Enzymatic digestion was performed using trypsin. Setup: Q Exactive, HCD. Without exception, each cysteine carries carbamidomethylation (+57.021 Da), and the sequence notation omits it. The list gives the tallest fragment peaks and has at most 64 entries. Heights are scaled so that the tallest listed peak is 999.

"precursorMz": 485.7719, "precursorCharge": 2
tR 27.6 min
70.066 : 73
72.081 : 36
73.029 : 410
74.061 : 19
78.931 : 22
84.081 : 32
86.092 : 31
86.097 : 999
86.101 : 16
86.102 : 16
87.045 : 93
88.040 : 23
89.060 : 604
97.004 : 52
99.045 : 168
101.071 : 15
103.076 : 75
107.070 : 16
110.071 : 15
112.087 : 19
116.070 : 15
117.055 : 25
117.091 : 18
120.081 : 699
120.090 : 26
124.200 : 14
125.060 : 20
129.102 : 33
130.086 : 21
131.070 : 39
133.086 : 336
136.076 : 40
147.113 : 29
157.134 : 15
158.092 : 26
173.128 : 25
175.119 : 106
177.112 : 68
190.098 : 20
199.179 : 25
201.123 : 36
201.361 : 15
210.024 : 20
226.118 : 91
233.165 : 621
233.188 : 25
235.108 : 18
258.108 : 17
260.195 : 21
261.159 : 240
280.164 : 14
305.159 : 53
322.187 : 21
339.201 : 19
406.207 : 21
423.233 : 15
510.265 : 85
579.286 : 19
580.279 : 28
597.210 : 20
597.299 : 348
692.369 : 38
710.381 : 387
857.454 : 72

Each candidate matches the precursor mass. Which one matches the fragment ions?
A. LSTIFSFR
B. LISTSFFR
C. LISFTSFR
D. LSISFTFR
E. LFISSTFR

E, namely LFISSTFR.

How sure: very high
Peaks accounted for:
175.12  y1
322.19  y2
423.23  y3
510.27  y4
597.30  y5
710.38  y6
857.45  y7
261.16  b2
158.09  y1-NH3
305.16  y2-NH3
406.21  y3-NH3
579.29  y5-H2O
692.37  y6-H2O
233.17  a2
173.13  IS-CO internal
201.12  IS internal
74.06  imm. T
86.10  imm. L/I
112.09  imm. R-NH3
120.08  imm. F